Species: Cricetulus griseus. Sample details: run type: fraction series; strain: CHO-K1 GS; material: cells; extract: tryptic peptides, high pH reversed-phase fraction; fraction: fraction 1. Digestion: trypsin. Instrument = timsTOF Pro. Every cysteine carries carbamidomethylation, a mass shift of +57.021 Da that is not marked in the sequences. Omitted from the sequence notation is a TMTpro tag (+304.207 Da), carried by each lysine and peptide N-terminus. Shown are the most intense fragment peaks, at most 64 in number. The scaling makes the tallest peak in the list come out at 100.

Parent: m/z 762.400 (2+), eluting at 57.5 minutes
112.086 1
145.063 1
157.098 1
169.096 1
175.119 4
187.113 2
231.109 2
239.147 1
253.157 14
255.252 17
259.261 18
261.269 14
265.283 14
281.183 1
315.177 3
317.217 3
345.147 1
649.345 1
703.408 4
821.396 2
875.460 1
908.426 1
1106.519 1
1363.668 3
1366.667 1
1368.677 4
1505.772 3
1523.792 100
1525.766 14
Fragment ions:
* 112.09 = immonium R-NH3
* 175.12 = y1
* 649.35 = b3
* 703.41 = y7
* 821.40 = b5
* 875.46 = y9
* 908.43 = b6
* 1523.79 = p
Matches: {"SQEGDSVSVVGR": "90%"}
PTMs: only the fixed ones
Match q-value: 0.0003
Observed mass: 1522.785 Da